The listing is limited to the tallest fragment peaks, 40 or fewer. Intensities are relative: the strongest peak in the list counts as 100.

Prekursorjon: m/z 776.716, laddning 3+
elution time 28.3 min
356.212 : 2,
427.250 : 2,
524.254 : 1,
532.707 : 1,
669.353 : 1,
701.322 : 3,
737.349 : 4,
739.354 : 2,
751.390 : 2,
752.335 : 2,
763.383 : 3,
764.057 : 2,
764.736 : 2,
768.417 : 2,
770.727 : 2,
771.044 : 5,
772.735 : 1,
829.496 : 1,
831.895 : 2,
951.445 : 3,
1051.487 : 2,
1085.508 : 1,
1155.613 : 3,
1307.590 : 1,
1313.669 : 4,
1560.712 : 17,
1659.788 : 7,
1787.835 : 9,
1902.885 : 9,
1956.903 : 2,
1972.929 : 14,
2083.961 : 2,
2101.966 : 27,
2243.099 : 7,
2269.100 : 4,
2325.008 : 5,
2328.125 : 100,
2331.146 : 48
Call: LLEANQVSC(cam)GVMHSQVEALSR, 0.90
Theoretical neutral mass: 2327.1362 Da
Share of listed intensity explained: 68%
Bond coverage: 8 of 20
Protein's organism: Periconia digitata
Observed mass: 2327.126 Da
Order taken from the database: G10-R21
Peak labels:
* 2328.125 = precursor
* 2101.966 = y19
* 1560.712 = y14
* 1972.929 = y18
* 1787.835 = y16
* 1659.788 = y15
* 771.044 = precursor-NH3 3+
* 737.349 = y13 2+
* 1313.669 = y12
* 951.445 = y17 2+
* 701.322 = y19 3+
* 768.417 = b7
* 1051.487 = y19 2+
* 751.390 = b7-NH3
* 2083.961 = y19-H2O
* 770.727 = precursor-H2O 3+
* 356.212 = b3
* 427.250 = b4
* 669.353 = b6

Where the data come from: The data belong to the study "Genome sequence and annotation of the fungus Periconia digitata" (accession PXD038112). The biological material was derived from Periconia digitata. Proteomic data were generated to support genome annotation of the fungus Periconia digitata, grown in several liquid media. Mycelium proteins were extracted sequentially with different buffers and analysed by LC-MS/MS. Conditions of this sample: strain: Y3 (CNCM I-4278); material: mycelium. The peptides result from digestion with trypsin. The experiment used timsTOF Pro as its mass spectrometer.